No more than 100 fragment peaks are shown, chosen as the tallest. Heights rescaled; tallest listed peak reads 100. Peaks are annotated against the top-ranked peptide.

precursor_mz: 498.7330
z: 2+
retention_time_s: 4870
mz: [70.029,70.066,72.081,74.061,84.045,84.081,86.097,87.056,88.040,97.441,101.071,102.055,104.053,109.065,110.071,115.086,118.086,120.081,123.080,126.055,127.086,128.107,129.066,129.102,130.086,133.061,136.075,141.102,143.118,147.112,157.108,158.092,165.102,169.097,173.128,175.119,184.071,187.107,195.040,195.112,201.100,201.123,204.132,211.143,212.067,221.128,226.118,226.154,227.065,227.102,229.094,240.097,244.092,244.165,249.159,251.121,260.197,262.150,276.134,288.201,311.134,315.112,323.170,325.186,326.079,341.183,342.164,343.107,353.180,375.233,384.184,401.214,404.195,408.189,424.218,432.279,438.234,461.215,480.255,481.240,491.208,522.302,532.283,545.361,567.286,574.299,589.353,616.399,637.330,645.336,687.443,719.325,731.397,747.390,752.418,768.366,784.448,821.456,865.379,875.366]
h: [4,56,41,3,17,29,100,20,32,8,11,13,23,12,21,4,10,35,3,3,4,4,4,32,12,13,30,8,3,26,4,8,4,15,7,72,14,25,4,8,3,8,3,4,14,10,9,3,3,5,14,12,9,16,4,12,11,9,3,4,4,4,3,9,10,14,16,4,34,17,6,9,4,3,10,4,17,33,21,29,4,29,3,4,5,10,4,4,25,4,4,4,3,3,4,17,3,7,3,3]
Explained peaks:
  86.097 immonium L/I
  87.056 a1
  88.040 immonium D
  104.053 immonium M
  120.081 immonium F
  157.108 y1-H2O
  158.092 y1-NH3
  175.119 y1
  201.100 a2
  212.067 b2-NH3
  229.094 b2
  288.201 y2
  343.107 b3-NH3
  375.233 y3
  522.302 y4
  637.330 y5
  768.366 y6
  865.379 y7-NH3
Suggested sequence: NNMDFSIR, probability 0.99
PTMs: none | Elemental formula: C41H65N13O14S | Calculated monoisotopic mass: 995.4495 Da | Bonds covered: 6 of 7 | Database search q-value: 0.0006 | Order not shown by the fragments: none

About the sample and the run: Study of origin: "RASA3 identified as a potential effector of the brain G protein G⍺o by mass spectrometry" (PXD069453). Species: Mus musculus. Whole brain lysate pretreated with GDP or GTPγS; anti-Gαo or control IgG crosslinked-bead IP; short SDS-PAGE gel plug, in-gel trypsin digestion; nanoACQUITY UPLC C18, Q Exactive Plus DDA HCD. The sample: material: whole brain lysate immunoprecipitate; treatment: anti-Gαo IP, GDP; dose: 100 µM nucleotide; extract: gel plug in-gel tryptic digest. The protease used was trypsin. Measurements were performed with Q Exactive Plus as the instrument.